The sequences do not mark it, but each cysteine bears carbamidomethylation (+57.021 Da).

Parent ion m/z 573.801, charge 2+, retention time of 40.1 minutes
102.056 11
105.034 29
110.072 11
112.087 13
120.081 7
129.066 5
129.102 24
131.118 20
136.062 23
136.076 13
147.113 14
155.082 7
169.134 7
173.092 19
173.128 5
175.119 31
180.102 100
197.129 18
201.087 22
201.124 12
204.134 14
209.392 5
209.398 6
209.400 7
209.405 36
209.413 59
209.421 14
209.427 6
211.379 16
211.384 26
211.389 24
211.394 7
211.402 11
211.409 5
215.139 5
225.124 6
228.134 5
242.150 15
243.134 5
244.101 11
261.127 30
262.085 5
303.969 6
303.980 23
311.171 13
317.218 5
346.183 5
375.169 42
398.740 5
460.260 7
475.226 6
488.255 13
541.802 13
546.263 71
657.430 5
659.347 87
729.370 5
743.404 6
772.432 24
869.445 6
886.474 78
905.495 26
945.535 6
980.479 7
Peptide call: LM(ox)NLLAENGR
Confidence: 99%
Modifications: oxidation on M2
Share of listed intensity explained: 40%
Cleavages seen: 7 of 9
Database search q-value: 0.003
From protein: ATP synthase peripheral stalk subunit OSCP, mitochondrial (Atp5po, Q9DB20)
Position in protein: 108-117
Organism: Mus musculus
Residues whose order the peaks leave open: L1-M2, N8-G9
Identified fragments: 102.06 (immonium E) | 112.09 (immonium R-NH3) | 175.12 (y1) | 197.13 (b2-CH4SO) | 261.13 (b2) | 311.17 (b3-CH4SO) | 346.18 (y3) | 375.17 (b3) | 460.26 (a4) | 475.23 (y4) | 488.26 (b4) | 541.80 (prec-CH4SO^2+) | 546.26 (y5) | 659.35 (y6) | 772.43 (y7) | 869.45 (y8-NH3) | 886.47 (y8)

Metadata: The sample comes from Mus musculus. Sample conditions: material: brain hemisphere dissociated cells; genotype: wild type (R6/2 littermate); treatment: not cross-linked; extract: oligo(dT) pull-down of RNA-bound peptides; method: Q Exactive HF, C18 nanoLC, DDA. Protein cleavage by trypsin. MS2 fragmentation method: HCD.